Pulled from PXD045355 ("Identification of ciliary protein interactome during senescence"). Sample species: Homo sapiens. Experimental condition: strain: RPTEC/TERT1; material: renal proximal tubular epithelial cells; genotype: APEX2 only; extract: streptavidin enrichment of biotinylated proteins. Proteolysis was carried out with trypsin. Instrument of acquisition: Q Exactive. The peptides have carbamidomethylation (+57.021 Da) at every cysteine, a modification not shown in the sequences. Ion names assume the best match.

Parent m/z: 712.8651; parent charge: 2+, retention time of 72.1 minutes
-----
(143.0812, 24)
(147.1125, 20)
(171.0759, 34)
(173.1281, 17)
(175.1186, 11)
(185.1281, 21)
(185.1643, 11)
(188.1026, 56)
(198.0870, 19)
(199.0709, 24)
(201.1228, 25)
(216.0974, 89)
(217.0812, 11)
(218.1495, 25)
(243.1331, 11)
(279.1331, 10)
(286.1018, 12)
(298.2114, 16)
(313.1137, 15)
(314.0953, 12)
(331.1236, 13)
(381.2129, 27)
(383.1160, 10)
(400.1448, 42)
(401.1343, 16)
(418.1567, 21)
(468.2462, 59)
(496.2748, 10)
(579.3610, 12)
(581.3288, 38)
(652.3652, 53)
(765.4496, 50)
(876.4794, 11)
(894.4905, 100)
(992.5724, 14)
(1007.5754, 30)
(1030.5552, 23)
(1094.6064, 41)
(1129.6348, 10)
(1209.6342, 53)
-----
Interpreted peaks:
  147.11 y1
  218.15 y2
  381.21 y3
  468.25 y4
  581.33 y5
  652.37 y6
  765.45 y7
  894.49 y8
  1007.58 y9
  1094.61 y10
  1209.63 y11
  216.10 b2
  331.12 b3
  418.16 b4
  201.12 y2-NH3
  876.48 y8-H2O
  198.09 b2-H2O
  199.07 b2-NH3
  313.11 b3-H2O
  314.10 b3-NH3
  400.14 b4-H2O
  188.10 a2
  185.13 internal-LA
  217.08 internal-TD
  243.13 internal-IE
  298.21 internal-LAL
Possible sequences: {"NTDSIELALSYAK": 0.99}
PTMs: none; Calculated mass: 1423.7195 Da; Precursor mass error: -2.7 ppm; Matched intensity: 81%; Bonds covered: 11 of 12; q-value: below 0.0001; Observed mass: 1423.716 Da; Stretches of unproven order: N1-T2